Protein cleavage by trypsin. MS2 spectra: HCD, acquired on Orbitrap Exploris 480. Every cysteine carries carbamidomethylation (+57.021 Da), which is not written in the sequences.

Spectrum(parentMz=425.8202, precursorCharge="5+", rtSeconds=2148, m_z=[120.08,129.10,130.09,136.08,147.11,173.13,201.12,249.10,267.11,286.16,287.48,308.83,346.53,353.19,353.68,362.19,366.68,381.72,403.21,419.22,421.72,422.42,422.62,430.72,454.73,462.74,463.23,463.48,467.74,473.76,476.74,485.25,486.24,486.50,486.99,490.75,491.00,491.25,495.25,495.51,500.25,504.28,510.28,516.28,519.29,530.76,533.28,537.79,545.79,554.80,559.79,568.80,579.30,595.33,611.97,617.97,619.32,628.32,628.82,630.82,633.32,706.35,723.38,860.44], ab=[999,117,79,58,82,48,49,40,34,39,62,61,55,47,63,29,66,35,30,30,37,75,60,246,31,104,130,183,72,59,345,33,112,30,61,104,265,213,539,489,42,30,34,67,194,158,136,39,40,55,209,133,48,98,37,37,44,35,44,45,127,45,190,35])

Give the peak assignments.
147.11 (y1 +K), 723.38 (y5), 362.19 (y5^2+), 860.44 (y6 +H), 430.72 (y6^2+), 287.48 (y6^3+), 530.76 (y8^2+ +AE), 630.82 (y10^2+ +SI), 476.74 (b8^2+), 533.28 (b9^2+ +I), 568.80 (b10^2+ +A), 633.32 (b11^2+ +E), 129.10 (y1-H2O), 130.09 (y1-NH3), 706.35 (y5-NH3), 353.19 (y5-H2O^2+), 353.68 (y5-NH3^2+), 421.72 (y6-H2O^2+), 486.24 (y7-H2O^2+), 467.74 (b8-H2O^2+), 422.42 (parent-NH3^5+), 173.13 (int(SI-CO)), 201.12 (int(SI)), 249.10 (int(EH-H2O)), 267.11 (int(EH)), 120.08 (immonium F), 136.08 (immonium Y), 422.62 (parent-NH3^5+ 13C)

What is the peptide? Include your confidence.
FSRGNRFSIAEHQERYK
Assignment confidence: confident

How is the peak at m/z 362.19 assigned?
What appears at m/z 362.19 is y5^2+, namely the last 5 residues (QERYK), charge 2+.

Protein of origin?
Transcription initiation factor TFIID subunit 1 (LOC113491941, A0A7E5V9L8), residues 1050 to 1066.